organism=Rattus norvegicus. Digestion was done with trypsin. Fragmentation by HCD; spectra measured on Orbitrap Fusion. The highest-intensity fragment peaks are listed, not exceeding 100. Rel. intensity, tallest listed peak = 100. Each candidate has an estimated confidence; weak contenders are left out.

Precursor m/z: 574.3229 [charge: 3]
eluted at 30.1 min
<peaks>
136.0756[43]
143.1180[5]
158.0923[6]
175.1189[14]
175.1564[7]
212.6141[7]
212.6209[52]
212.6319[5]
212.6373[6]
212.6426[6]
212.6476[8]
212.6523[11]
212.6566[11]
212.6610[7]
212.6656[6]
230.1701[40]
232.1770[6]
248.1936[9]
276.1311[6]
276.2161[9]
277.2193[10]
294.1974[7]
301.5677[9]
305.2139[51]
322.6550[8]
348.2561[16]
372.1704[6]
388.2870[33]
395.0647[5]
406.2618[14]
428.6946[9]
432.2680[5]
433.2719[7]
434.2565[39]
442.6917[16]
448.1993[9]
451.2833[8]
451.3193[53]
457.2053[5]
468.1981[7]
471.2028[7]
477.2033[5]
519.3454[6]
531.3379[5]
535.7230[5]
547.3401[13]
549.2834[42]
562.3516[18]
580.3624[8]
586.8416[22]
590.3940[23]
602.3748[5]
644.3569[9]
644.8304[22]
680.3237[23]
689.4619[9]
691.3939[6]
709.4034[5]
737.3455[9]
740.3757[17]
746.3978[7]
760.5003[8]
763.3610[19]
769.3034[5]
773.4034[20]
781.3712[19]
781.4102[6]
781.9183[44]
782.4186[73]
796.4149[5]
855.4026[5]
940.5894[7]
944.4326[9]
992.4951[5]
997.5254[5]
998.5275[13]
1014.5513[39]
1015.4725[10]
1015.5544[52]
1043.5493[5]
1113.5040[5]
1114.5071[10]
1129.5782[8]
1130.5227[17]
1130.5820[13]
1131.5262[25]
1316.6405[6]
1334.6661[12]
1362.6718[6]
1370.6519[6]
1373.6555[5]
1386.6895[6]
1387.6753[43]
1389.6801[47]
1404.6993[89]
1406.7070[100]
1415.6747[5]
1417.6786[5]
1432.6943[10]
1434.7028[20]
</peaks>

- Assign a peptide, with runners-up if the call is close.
  1) (tmtpro)-EDMTYAVRK(tmtpro) [secure, 99%]

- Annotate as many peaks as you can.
  immonium Y (136.0756), whole tag (305.2139), a1 (406.2618), b1 (434.2565), y1 (451.3193), b2 (549.2834), y7++ (586.8416), y2-NH3 (590.3940), y8++ (644.3569), b3 (680.3237), y3-NH3 (689.4619), y4-NH3 (760.5003), b4-H2O (763.3610), b4 (781.3712), y5 (940.5894), b5 (944.4326), b6 (1015.4725)

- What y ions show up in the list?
  y1, y5, y7 and y8.

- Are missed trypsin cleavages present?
  Yes; the enzyme missed 1, after R8.

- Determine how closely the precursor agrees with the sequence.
  The error is -0.4 ppm, given a calculated m/z of 574.3231.

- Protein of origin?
  Serine/arginine-rich splicing factor 1 (Srsf1, A0A8I6GMR8), residues 166 to 174; it is shared, with other genes numbering 1.